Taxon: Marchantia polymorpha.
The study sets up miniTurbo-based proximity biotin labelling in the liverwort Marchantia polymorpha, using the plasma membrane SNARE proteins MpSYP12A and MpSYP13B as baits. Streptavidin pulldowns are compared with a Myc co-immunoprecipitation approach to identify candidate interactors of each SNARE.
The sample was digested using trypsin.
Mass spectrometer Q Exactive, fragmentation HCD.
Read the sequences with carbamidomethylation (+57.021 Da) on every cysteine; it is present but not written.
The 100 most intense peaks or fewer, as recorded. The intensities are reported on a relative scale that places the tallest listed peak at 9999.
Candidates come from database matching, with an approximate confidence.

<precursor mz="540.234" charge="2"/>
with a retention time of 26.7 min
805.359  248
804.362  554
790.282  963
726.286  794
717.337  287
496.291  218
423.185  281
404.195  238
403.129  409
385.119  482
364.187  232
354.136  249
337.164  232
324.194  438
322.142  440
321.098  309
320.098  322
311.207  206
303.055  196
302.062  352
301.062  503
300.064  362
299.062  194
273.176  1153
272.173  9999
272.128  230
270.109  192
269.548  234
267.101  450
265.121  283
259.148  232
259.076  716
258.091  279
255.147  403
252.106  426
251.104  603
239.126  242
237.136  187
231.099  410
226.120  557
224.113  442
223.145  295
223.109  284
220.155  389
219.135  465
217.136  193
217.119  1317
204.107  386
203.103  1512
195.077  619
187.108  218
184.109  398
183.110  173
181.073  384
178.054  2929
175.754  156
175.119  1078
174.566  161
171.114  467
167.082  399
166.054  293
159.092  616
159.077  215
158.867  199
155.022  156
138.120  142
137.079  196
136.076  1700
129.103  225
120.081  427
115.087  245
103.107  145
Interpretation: QM[+15.9949]SGWSDPR
ID confidence: 0.98
Modified residues: oxidation on M2; Theoretical neutral mass: 1078.4502 Da; Intensity explained: 41%; Cleavages seen: 4 of 8; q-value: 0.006
Ions assigned: 159.092 imm W, 175.119 y1, 255.147 y2-NH3, 258.091 b2-H2O, 259.076 b2-NH3, 272.173 y2, 273.176 y2 13C, 322.142 y5-NH3^2, 403.129 b4-NH3, 717.337 y6, 790.282 b7-H2O, 804.362 y7, 805.359 y7 13C